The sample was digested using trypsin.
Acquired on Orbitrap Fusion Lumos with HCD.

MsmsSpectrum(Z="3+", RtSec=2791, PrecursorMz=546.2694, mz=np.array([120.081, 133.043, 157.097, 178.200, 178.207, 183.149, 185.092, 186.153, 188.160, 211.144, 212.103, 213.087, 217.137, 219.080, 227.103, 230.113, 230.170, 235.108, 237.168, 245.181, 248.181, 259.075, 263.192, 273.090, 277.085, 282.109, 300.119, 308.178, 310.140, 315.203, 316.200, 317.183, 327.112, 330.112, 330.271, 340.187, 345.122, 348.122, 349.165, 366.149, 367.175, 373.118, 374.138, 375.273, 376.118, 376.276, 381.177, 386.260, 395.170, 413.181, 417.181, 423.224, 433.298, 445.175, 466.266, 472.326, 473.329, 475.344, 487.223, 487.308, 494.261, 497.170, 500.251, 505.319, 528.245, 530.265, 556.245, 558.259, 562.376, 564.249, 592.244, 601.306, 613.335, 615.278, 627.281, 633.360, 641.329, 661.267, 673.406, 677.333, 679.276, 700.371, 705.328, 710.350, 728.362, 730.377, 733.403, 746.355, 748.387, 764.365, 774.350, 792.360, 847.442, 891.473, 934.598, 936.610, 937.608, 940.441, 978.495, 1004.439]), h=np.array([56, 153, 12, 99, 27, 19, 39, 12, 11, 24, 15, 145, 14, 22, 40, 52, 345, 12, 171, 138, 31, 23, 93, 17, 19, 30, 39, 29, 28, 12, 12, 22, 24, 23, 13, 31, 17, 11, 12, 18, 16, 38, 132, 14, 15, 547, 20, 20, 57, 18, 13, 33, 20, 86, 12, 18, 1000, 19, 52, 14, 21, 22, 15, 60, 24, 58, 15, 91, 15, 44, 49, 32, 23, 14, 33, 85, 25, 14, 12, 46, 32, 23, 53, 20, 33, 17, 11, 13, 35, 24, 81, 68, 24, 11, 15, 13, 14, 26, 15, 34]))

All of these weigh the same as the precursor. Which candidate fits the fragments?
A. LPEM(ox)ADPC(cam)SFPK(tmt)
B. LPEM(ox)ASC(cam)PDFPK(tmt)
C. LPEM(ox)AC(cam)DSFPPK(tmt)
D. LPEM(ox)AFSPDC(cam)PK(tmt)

Option D, LPEM(ox)AFSPDC(cam)PK(tmt). In terms of matched b and y ions, the counts are 7 for A, 7 for B, 7 for C and 14 for D.

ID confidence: 99%
Assigned peaks: 376.28 is y1 | 473.33 is y2 | 237.17 is y2²⁺ | 633.36 is y3 | 317.18 is y3²⁺ | 748.39 is y4 | 423.22 is y5²⁺ | 211.14 is b2 | 340.19 is b3 | 487.22 is b4 | 558.26 is b5 | 705.33 is b6 | 792.36 is b7 | 1004.44 is b9 | 730.38 is y4-H2O | 494.26 is b5-CH4SO | 641.33 is b6-CH4SO | 728.36 is b7-CH4SO | 774.35 is b7-H2O | 940.44 is b9-CH4SO | 183.15 is a2 | 530.27 is a5 | 677.33 is a6 | 764.37 is a7 | 157.10 is internal SP-CO | 185.09 is internal SP | 213.09 is internal PD | 219.08 is internal M(ox)A | 227.10 is internal PE | 235.11 is internal FS | 259.08 is internal EM(ox)-H2O | 277.09 is internal EM(ox) | 282.11 is internal SPD-H2O | 300.12 is internal SPD | 330.11 is internal EM(ox)A-H2O | 348.12 is internal EM(ox)A | 366.15 is internal M(ox)AF | 373.12 is internal PDC(cam) | 374.14 is internal PEM(ox) | 445.18 is internal PEM(ox)A | 592.24 is internal PEM(ox)AF | 679.28 is internal PEM(ox)AFS | 120.08 is imm F | 133.04 is imm C(cam) | 230.17 is cleaved tag